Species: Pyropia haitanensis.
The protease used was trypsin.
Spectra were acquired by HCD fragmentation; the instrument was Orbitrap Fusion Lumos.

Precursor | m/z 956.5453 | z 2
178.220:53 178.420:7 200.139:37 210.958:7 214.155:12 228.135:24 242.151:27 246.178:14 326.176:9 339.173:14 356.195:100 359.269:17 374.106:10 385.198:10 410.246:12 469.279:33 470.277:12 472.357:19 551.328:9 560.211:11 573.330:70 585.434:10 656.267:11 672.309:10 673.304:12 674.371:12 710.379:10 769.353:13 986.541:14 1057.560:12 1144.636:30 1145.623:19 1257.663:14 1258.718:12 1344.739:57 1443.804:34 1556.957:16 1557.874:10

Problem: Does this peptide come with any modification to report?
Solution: None to report.

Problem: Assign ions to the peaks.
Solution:
- 200.14: a2
- 214.16: internal LQ-CO
- 228.14: b2
- 242.15: internal LQ
- 246.18: y2
- 339.17: b3-NH3
- 356.20: b3
- 359.27: y3
- 469.28: b4
- 472.36: y4
- 551.33: b5-NH3
- 585.43: y5
- 1144.64: y10
- 1344.74: y12
- 1443.80: y13

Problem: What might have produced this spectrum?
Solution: NLQIVSINSENDLLIVK
Conf.: 0.99
Lower-ranked matches: nothing close

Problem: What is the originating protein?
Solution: Large ribosomal subunit protein uL3c (rpl3, Q1XDH4, Pyropia yezoensis), residues 174 to 190.

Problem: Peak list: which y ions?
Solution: y2, y3, y4, y5, y10, y12 and y13.

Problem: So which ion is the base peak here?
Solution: The m/z 356.195 peak is b3, meaning the first 3 residues (NLQ), charge 1+.